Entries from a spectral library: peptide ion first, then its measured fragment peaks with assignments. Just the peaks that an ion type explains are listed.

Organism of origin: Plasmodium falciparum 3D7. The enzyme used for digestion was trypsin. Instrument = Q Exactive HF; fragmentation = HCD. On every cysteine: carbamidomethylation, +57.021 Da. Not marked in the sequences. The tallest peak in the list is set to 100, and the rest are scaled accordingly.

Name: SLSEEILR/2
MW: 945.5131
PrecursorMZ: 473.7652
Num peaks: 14
84.04 8 immonium E-H2O
86.10 100 immonium L/I
102.06 6 immonium E
158.09 4 y1-NH3
173.13 56 a2
175.12 21 y1
201.12 10 b2
271.18 4 y2-NH3
288.20 4 y2
346.12 7 SEE internal
401.28 4 y3
530.33 8 y4
659.37 3 y5
746.40 21 y6
Assignment confidence: 0.99